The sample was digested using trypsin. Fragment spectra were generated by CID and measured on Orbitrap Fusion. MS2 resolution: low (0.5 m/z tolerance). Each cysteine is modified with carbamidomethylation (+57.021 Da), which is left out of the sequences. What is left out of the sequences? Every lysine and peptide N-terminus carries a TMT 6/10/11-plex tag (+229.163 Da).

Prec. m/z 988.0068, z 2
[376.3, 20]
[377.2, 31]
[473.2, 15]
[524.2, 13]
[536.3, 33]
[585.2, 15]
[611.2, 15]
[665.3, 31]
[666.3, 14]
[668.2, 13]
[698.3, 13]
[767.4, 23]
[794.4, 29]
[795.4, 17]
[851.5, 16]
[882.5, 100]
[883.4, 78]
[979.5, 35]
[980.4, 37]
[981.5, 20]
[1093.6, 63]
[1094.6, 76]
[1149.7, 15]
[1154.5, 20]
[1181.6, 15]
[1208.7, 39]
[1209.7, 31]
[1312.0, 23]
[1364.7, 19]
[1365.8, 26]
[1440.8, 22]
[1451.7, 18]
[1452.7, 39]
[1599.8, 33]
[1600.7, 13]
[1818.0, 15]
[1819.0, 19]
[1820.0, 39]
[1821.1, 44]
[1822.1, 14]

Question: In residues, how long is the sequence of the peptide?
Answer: 12 amino acid residues.

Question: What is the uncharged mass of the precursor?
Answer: Take the m/z, subtract 1.00728, multiply what remains by 2, and you get 1973.999 Da.

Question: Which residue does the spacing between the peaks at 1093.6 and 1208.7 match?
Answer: Spacing 115.1 -> aspartate (D), residue mass 115.0.

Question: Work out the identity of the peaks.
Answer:
- b6, 882.5
- y6, 1093.6
- y7, 1208.7
- y5, 980.4
- precursor-18^2, 979.5
- y2, 536.3
- b11, 1599.8
- b1, 377.2
- y3, 665.3
- y7 M+1, 1209.7
- y4, 794.4
- b5, 767.4
- y1, 376.3
- y5 M+1, 981.5
- y9, 1364.7
- y10, 1451.7
- y4 M+1, 795.4
- b3, 611.2
- b8, 1181.6
- y3 M+1, 666.3
- b2, 524.2
- b4, 668.2
- b11 M+1, 1600.7

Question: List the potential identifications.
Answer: FFSGVDIWEECK [firm]

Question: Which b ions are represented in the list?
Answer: b1, b2, b3, b4, b5, b6, b8 and b11.